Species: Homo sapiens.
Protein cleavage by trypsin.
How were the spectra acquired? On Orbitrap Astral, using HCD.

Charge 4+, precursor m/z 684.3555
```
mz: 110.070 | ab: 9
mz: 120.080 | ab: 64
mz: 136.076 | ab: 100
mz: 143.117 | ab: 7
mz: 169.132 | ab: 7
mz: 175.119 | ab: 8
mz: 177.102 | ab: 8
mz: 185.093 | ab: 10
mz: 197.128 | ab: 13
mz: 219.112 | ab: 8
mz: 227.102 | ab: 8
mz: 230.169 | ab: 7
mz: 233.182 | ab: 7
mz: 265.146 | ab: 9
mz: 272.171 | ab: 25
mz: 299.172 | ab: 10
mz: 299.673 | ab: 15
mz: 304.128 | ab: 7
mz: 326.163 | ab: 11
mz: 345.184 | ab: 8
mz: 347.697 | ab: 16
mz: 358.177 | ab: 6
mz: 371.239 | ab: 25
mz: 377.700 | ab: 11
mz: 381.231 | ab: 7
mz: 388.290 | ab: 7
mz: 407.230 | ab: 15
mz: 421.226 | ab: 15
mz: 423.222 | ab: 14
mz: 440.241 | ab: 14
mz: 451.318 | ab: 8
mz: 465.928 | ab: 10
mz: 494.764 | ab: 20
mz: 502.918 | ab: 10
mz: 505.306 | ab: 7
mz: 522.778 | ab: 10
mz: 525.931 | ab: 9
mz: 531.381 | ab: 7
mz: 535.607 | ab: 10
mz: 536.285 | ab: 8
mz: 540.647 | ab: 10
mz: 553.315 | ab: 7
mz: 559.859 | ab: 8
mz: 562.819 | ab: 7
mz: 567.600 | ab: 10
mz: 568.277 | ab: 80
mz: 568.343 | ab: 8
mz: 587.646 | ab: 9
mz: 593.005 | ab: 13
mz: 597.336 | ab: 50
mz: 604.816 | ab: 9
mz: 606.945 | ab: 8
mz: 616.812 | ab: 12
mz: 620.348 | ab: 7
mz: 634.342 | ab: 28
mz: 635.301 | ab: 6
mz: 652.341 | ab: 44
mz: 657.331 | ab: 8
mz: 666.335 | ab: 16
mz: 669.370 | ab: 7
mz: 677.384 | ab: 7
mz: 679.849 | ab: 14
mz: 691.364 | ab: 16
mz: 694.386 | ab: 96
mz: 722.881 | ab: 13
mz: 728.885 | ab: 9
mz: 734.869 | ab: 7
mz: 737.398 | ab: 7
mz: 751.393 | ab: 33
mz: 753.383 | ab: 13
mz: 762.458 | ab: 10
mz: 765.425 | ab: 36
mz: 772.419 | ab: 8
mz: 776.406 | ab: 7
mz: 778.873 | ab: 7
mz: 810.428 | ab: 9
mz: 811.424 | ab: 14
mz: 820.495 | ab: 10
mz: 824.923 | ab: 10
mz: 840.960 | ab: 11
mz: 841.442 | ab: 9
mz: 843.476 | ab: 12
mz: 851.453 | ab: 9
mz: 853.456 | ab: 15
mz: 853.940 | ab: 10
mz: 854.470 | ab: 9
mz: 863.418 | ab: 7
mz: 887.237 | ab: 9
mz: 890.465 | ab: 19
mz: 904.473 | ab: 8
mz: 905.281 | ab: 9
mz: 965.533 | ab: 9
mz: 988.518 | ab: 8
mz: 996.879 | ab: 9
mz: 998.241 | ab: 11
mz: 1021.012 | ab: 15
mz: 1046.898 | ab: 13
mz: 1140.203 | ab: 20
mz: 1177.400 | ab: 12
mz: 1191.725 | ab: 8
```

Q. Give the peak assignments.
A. 175.119: y1, 272.171: y2, 371.239: y3, 597.336: y5, 299.172: y5 2+, 694.386: y6, 347.697: y6 2+, 765.425: y7, 841.442: b5, 421.226: b5 2+, 988.518: b6, 494.764: b6 2+, 568.277: b7 2+, 616.812: b8 2+, 666.335: b9 2+, 722.881: b10 2+, 751.393: b11 2+, 824.923: b12 2+, 1021.012: b16 2+, 657.331: b9-H2O 2+, 679.849: p-H2O 4+, 169.132: PV-CO internal, 197.128: PV internal, 227.102: PE internal, 423.222: PPEV internal, 110.070: Imm-H, 120.080: Imm-F, 136.076: Imm-Y

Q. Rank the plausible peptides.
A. [TMTpro]-LNDGHFM[Oxidation]PVLGFGTYAPPEVPR
Certainty: 0.99

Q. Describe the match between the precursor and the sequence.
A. m/z (calc) = 684.3550; error = +0.7 ppm.

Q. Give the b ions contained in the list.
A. b5, b6, b7, b8, b9, b10, b11, b12 and b16.

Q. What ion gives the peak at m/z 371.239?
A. m/z 371.239, ion y3, the last 3 residues (VPR), charge 1+.